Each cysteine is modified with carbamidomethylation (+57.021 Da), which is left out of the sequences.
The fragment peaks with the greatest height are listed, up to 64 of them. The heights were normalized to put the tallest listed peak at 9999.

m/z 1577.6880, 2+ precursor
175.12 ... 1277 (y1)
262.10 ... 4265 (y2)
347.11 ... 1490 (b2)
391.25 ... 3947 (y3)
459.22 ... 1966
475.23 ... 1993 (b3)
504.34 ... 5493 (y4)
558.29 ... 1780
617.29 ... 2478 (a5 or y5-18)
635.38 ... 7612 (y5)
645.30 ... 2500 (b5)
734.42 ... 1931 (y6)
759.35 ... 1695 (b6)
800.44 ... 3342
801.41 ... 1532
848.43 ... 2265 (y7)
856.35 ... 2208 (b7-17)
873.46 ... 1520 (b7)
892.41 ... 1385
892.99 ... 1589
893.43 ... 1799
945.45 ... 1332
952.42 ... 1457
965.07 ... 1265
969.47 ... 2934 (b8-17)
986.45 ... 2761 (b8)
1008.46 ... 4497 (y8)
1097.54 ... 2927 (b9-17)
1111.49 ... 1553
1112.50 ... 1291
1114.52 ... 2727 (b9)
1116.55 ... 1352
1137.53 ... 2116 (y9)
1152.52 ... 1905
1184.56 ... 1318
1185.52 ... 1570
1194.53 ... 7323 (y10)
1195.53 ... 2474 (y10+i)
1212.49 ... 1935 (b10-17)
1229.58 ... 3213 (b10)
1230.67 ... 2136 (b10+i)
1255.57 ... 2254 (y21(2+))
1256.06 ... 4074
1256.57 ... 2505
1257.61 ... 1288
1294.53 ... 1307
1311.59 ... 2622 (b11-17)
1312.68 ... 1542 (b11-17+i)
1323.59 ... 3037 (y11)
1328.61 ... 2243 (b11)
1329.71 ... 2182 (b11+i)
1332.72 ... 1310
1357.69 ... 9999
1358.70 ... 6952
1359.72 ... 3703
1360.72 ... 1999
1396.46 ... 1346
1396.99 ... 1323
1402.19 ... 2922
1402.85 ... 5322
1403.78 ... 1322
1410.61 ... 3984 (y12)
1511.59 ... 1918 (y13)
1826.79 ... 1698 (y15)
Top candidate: WCQGINNLQDVWETSEGECNVMLESR - 0.99
Molecular formula: C131H200N38O47S3; Calculated mass: 3153.3590 Da; Error: +0.8 ppm; Explained intensity: 58%; Bond coverage: 22 of 25; Organism: Homo sapiens; Measured neutral mass: 3153.361 Da

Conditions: In terms of species, the sample is from Homo sapiens. The protein sample was treated with trypsin for digestion. The instrument in this experiment was Orbitrap Fusion Lumos; ions were fragmented by HCD. The fragment scans are low resolution (about ±0.5 m/z).